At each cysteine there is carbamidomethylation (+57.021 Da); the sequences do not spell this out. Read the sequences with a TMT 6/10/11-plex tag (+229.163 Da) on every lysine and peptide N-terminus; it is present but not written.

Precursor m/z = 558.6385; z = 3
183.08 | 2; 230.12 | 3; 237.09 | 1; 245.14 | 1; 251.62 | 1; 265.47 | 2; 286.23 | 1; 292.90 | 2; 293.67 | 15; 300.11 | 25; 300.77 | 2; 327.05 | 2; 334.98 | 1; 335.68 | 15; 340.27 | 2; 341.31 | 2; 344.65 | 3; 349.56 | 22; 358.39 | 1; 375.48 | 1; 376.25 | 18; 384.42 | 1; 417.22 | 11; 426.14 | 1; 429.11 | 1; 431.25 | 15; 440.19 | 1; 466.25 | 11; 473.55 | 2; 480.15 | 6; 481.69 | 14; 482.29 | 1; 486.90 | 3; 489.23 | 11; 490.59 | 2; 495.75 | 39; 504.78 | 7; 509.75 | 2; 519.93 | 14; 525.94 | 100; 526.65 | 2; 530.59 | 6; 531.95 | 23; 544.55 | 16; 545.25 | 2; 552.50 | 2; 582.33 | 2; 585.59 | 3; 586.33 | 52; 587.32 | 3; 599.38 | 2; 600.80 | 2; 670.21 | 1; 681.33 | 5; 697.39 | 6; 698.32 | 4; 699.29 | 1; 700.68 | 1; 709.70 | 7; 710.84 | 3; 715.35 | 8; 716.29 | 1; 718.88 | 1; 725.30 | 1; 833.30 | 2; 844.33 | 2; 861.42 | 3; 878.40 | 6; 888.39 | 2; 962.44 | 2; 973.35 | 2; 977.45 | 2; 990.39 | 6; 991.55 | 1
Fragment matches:
ion	m/z
parent-H3PO4+++	525.94
y3+	586.33
b7-H3PO4++	495.75
b4-H3PO4++	300.11
b5-H3PO4++ or b4++	349.56
y1+	376.25
b8-H3PO4++ or b7++	544.55
y3++	293.67
b6-H3PO4++ or y5-NH3++	431.25
y2+ or y6++	489.23
y4+	715.35
y5+	878.40
b7-H3PO4+	990.39
y3+ M+1	587.32
y6+	977.45
b4-H3PO4+	599.38
b7-H3PO4+ M+1	991.55
y4+ M+1	716.29
Likeliest peptide: RSGS[Phospho]VYEPLK
How sure: good
Alternatives: RS[Phospho]GSVYEPLK - speculative
The fragments leave the site open.
Modified residues: phosphorylation on S4
Molecular formula: C66[13C]8H123N16[15N]2O23P
Error: -1.1 ppm
Explained intensity: 63%
Protein match: Phosphorylase b kinase regulatory subunit beta (PHKB, Q93100)
Organism: Homo sapiens
Precursor neutral mass: 1672.894 Da

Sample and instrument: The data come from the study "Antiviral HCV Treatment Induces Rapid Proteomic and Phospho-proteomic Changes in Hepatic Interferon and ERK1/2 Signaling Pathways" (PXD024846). The analysed material came from Homo sapiens. Recorded for this sample: material: liver biopsy; clinical group: chronic hepatitis C virus infection; treatment: before and after direct-acting antiviral therapy mixed in TMT plex. Acquisition was done on Orbitrap Fusion. Fragments were measured at unit resolution, so match them within 0.5 m/z.